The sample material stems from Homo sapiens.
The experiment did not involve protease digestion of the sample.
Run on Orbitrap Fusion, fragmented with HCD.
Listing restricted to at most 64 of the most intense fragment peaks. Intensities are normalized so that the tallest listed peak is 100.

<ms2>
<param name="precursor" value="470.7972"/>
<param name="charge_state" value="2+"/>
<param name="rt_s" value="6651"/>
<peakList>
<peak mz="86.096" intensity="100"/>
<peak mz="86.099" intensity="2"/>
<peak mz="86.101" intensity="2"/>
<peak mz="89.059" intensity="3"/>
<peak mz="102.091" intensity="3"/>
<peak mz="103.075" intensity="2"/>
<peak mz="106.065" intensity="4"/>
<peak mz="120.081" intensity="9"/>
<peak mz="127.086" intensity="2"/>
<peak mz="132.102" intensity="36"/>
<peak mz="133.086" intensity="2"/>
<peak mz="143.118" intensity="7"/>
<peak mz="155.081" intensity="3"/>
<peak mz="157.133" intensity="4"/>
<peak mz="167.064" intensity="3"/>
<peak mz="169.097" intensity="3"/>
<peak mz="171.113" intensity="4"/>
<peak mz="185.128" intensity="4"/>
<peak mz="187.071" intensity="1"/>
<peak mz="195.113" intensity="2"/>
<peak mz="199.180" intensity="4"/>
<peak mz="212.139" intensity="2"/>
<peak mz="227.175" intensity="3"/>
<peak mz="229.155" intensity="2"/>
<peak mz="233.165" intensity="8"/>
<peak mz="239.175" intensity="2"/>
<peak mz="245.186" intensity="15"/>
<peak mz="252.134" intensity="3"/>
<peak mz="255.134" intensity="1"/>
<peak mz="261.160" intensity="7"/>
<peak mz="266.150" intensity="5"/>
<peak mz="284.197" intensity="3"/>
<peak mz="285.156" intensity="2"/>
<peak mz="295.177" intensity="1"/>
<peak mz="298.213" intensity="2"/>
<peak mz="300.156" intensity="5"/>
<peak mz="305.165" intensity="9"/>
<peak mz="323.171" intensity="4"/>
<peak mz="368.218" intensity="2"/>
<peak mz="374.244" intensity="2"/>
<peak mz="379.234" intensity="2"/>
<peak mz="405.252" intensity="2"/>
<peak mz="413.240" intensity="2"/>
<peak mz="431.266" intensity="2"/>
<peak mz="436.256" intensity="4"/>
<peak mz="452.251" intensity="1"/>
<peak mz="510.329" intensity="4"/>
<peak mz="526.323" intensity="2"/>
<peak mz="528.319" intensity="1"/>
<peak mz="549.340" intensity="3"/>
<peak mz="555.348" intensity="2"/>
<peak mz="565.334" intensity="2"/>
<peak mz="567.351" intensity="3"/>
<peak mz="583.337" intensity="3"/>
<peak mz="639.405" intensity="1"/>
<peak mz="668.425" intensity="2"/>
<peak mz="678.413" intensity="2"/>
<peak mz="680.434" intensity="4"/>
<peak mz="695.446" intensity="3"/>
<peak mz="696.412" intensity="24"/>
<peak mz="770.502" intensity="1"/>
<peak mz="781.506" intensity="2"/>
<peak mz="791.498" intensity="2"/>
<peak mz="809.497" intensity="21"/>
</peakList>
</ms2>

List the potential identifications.
FLIGPPALL
Reliability: 0.99
Competing matches: none found

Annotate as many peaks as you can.
86.10 = imm(L/I); 120.08 = imm(F); 127.09 = internal GP-CO; 132.10 = y1; 143.12 = internal IG-CO; 155.08 = internal GP; 157.13 = internal AL-CO; 169.10 = internal PA; 171.11 = internal IG; 185.13 = internal AL; 195.11 = internal PP; 227.18 = y2-H2O; 233.17 = a2; 245.19 = y2; 252.13 = internal GPP; 261.16 = b2; 266.15 = internal PPA; 284.20 = internal LIG; 298.21 = y3-H2O; 323.17 = internal GPPA; 374.24 = b3; 379.23 = internal PPAL; 431.27 = b4; 510.33 = y5; 528.32 = b5; 567.35 = y6; 680.43 = y7; 696.41 = b7; 809.50 = b8

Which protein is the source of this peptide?
Acyl-CoA (8-3)-desaturase (FADS1, O60427), residues 267 to 275.

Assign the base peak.
m/z 86.096 represents imm(L/I), namely the immonium ion of leucine or isoleucine.